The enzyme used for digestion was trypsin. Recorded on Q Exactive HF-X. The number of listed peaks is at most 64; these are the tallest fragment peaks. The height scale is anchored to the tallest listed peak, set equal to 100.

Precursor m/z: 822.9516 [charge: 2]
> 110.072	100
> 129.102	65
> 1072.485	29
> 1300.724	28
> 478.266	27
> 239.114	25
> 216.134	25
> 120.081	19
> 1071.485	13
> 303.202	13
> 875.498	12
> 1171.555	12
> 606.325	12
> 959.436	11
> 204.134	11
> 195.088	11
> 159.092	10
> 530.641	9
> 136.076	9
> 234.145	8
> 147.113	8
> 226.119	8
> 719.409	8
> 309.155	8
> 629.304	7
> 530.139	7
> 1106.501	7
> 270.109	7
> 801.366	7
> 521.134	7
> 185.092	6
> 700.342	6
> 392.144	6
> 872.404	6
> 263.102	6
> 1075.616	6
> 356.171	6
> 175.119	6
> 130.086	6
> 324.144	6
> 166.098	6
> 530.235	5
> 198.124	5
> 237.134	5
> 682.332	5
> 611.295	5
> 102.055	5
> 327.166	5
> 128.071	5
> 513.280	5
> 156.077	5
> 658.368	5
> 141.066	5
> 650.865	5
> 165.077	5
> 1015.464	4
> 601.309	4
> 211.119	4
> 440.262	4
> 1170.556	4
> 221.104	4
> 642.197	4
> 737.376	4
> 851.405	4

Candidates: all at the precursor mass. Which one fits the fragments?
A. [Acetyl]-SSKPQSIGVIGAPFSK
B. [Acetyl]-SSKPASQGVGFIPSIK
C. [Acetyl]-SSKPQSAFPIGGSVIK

A fits best. Match counts for b and y ions: 9 for A, 4 for B and 4 for C.

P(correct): 98%
Fragment ions: y1 (147.113); y2 (234.145); y4 (478.266); y6 (606.325); y7 (719.409); y9 (875.498); y11 (1075.616); y13 (1300.724); y13^2+ (650.865); y1-H2O (129.102); y1-NH3 (130.086); y2-H2O (216.134); b3-H2O (327.166); a1 (102.055); internal GAP (226.119); imm(F) (120.081)